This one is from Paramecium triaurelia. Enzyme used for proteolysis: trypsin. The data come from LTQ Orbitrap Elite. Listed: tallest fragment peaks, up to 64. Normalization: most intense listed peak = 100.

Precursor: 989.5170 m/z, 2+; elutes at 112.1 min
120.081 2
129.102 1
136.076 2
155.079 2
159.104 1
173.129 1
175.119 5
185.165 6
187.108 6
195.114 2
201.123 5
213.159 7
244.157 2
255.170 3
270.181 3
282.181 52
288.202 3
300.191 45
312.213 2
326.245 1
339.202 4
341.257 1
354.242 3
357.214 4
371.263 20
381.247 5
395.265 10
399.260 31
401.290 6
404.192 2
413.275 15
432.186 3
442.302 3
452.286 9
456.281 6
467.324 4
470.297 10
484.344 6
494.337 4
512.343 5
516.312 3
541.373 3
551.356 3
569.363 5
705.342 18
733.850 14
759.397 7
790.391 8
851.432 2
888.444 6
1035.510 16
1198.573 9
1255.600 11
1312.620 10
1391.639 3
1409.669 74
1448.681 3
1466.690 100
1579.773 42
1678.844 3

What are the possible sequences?
VSLVLGPGGYFENEDLLR
Match confidence: secure, 99%
Lower-ranked matches: none in contention

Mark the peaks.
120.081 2 F immonium
129.102 1 ?
136.076 2 Y immonium
155.079 2 ?
159.104 1 ?
173.129 1 SL-CO internal
175.119 5 y1
185.165 6 LV-CO internal
187.108 6 b2
195.114 2 ?
201.123 5 SL internal
213.159 7 LV internal
244.157 2 ?
255.170 3 ?
270.181 3 VLG internal
282.181 52 b3-H2O
288.202 3 y2
300.191 45 b3
312.213 2 ?
326.245 1 LVL internal
339.202 4 ?
341.257 1 ?
354.242 3 ?
357.214 4 ?
371.263 20 a4
381.247 5 b4-H2O
395.265 10 ?
399.260 31 b4
401.290 6 y3
404.192 2 ?
413.275 15 SLVL internal
432.186 3 ?
442.302 3 ?
452.286 9 ?
456.281 6 ?
467.324 4 ?
470.297 10 ?
484.344 6 ?
494.337 4 b5-H2O
512.343 5 b5
516.312 3 y4
541.373 3 a6
551.356 3 b6-H2O
569.363 5 b6
705.342 18 y12++
733.850 14 y13++
759.397 7 y6
790.391 8 y14++
851.432 2 ?
888.444 6 y7
1035.510 16 y8
1198.573 9 y9
1255.600 11 y10
1312.620 10 y11
1391.639 3 ?
1409.669 74 y12
1448.681 3 y13-H2O
1466.690 100 y13
1579.773 42 y14
1678.844 3 y15

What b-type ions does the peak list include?
b2, b3, b4, b5 and b6.

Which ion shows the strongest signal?
m/z 1466.690 is assigned as y13, that is, the last 13 residues (GPGGYFENEDLLR), charge 1+.

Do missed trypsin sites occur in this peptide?
No.

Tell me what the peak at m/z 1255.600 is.
m/z 1255.600 is identified as y10, representing the last 10 residues (GYFENEDLLR), charge 1+.